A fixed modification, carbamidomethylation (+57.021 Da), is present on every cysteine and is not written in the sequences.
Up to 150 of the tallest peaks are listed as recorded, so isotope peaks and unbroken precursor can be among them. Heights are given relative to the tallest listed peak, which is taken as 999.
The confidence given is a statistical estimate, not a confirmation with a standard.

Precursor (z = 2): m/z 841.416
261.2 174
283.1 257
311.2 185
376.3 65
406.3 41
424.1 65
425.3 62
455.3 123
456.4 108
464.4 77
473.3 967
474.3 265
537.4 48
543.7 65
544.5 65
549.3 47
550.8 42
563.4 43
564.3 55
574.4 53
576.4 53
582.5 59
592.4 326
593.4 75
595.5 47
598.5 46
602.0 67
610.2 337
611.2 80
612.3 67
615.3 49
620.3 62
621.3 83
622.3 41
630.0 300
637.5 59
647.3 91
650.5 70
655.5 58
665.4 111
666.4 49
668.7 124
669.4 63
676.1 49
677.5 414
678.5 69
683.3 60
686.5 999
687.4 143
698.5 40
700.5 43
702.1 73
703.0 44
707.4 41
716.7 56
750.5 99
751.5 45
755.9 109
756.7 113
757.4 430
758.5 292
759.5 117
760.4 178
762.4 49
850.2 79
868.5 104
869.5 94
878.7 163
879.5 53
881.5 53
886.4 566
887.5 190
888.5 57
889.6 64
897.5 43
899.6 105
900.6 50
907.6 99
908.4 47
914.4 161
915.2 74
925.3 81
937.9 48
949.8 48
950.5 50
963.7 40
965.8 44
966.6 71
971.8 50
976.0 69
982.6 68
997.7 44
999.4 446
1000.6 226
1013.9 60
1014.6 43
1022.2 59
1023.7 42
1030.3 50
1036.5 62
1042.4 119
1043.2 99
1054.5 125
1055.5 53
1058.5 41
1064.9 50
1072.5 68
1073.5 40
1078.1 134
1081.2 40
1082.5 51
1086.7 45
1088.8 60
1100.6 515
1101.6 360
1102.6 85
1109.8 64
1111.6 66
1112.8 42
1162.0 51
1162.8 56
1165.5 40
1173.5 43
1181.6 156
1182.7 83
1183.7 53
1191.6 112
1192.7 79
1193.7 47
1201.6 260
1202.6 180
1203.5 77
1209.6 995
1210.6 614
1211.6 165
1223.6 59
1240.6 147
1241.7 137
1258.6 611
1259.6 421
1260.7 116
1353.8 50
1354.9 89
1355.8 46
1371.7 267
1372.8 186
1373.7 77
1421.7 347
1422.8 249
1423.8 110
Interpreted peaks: y2 +NK = 261.2, y3 +D = 376.3, y4 +P = 473.3, y5 +H = 610.2, y6 +F = 757.4, y7 +E = 886.4, y8 +L = 999.4, y9 +T = 1100.6, y10 +T = 1201.6, y11 +G = 1258.6, y11^2 = 630.0, y12 +L = 1371.7, y12^2 = 686.5, b2 +FY = 311.2, b6 = 683.3, b9 +LEF = 1072.5, b10 +H = 1209.6, b12 +PD = 1421.7, y4-H2O = 455.3, y7-H2O = 868.5, y11-H2O = 1240.6, b3-H2O = 406.3, b5-H2O = 564.3, b6-H2O = 665.4, b8-H2O = 907.6, b9-H2O = 1054.5, b10-H2O = 1191.6, a2 = 283.1, a8 = 897.5, a10 = 1181.6, y4 isotope = 474.3, y5 isotope = 611.2, b6-H2O isotope = 666.4, y7 isotope = 887.5, b8-H2O isotope = 908.4, y8 isotope = 1000.6, b9-H2O isotope = 1055.5, b9 isotope = 1073.5, y9 isotope = 1101.6, b10-H2O isotope = 1192.7, y10 isotope = 1202.6, b10 isotope = 1210.6, y11-H2O isotope = 1241.7, y11 isotope = 1259.6, y12 isotope = 1372.8, b12 isotope = 1422.8
Interpretation: FYLGTTLEFHPDNK
Confidence: high, 99%
Mods: none
Molecular formula: C79H112N18O23
Explained intensity: 60%
Bonds covered: 11 of 13
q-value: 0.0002
Protein: D-alanyl-D-alanine carboxypeptidase (B9G79_09330, A0A1Z3N8L2)
Residues: 173-186
Species: Bdellovibrio bacteriovorus
Measured neutral mass: 1680.817 Da
Stretches of unproven order: F1-Y2, N13-K14

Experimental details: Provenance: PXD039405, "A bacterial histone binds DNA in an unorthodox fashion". Sample conditions: organism: Bdellovibrio bacteriovorus; material: cells; extract: sucrose gradient top fraction (soluble cytosolic proteins); method: LTQ Orbitrap Velos, CID, 120 min stepped gradient. Enzymatic digestion was performed using trypsin. The method of fragmentation was CID. Fragments were measured at unit resolution, so match them within 0.5 m/z.